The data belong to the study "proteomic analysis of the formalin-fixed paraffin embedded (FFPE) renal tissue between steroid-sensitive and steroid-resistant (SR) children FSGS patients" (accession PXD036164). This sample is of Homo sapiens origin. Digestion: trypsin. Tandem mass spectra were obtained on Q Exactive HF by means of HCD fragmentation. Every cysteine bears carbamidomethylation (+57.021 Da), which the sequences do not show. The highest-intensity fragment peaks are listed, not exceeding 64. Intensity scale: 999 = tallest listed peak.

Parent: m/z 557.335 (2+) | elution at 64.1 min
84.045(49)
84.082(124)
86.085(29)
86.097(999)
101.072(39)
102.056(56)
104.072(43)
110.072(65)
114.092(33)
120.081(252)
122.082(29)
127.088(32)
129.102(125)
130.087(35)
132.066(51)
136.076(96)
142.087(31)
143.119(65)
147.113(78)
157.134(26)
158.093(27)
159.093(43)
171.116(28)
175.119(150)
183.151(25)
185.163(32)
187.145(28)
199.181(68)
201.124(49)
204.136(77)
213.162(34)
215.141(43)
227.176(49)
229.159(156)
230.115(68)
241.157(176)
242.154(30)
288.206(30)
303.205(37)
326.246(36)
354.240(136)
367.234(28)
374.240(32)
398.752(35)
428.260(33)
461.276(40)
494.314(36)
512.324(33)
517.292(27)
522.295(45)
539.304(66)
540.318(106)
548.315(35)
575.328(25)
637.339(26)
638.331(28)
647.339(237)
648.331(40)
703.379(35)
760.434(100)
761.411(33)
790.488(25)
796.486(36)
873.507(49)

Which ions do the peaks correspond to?
147.113 -> y(1) | 204.136 -> y(2) | 303.205 -> y(3) | 374.240 -> y(4) | 461.276 -> y(5) | 647.339 -> y(7) | 760.434 -> y(8) | 873.507 -> y(9) | 142.087 -> b(1) | 241.157 -> b(2) | 354.240 -> b(3) | 129.102 -> y(1)-H2O | 130.087 -> y(1)-NH3 | 428.260 -> y(9)-H2O^2+ | 114.092 -> a(1) | 213.162 -> a(2) | 326.246 -> a(3) | 199.181 -> internal-LL-CO | 227.176 -> internal-LL | 84.045 -> immonium E-H2O | 84.082 -> immonium K-NH3 | 86.097 -> immonium L/I | 102.056 -> immonium E

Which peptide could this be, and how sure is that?
(+27.99)-LVLLGESAVGK
Confidence: 85%
Also possible: anything else (15%)